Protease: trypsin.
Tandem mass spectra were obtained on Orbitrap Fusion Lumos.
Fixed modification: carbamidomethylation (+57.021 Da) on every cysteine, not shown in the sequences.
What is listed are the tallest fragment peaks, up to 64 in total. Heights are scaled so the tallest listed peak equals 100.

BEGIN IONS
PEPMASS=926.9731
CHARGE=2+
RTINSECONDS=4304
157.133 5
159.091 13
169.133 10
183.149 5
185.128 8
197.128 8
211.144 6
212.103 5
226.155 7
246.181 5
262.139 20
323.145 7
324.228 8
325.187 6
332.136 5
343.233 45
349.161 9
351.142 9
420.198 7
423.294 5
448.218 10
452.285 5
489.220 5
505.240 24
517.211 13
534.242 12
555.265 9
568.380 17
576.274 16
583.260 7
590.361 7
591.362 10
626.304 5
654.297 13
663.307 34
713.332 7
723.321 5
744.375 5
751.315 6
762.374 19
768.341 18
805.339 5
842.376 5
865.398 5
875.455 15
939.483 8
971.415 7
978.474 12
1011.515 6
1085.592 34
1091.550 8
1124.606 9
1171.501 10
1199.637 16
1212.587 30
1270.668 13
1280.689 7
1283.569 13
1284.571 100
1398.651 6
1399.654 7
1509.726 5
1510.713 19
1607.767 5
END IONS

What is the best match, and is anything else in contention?
FSPNHANPIIVSAGWDK
Reliability: high

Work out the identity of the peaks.
159.091: W immonium
262.139: y2+
323.145: int. NHA
324.228: int. PII
325.187: int. NPI
349.161: int. PNH
420.198: int. PNHA
423.294: int. PIIV
448.218: y3+
505.240: y4+
534.242: int. PNHAN
555.265: a5+
576.274: y5+
583.260: b5+
626.304: a6+
654.297: b6+
663.307: y6+
751.315: b7-NH3+
762.374: y7+
768.341: b7+
865.398: b8+
875.455: y8+
978.474: b9+
1085.592: y10+
1091.550: b10+
1199.637: y11+
1270.668: y12+